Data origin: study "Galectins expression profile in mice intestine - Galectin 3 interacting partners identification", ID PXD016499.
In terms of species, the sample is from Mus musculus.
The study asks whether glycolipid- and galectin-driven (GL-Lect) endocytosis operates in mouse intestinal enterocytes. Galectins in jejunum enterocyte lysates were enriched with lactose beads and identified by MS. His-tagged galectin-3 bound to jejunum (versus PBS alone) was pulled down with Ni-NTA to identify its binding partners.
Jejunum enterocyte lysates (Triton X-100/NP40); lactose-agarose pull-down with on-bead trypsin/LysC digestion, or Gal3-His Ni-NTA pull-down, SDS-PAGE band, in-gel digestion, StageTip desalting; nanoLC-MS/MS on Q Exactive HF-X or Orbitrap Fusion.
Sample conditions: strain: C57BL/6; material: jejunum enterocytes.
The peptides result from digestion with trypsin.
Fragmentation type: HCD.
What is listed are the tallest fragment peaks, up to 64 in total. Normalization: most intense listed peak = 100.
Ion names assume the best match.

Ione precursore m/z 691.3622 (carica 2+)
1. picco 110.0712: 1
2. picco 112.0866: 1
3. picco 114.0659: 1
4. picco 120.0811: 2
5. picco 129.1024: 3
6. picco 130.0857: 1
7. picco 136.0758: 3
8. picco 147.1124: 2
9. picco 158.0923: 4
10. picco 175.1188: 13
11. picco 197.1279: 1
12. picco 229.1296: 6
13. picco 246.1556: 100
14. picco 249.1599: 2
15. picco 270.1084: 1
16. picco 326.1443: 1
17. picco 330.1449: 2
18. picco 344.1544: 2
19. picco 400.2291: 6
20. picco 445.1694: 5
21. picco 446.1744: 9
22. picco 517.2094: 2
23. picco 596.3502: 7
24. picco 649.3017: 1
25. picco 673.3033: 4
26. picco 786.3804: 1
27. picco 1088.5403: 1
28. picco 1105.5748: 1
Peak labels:
- y1 +R, 175.12
- y3 +PQ, 400.23
- y5 +PV, 596.35
- y9, 1105.57
- b5, 673.30
- b6 +L, 786.38
- y1-NH3, 158.09
- y9-NH3, 1088.54
- a2, 249.16
- immonium H, 110.07
- immonium R-NH3, 112.09
- immonium Y, 136.08
Assignment: YLH(ox)ENLPVPQR 60%
Measured neutral mass: 1380.710 Da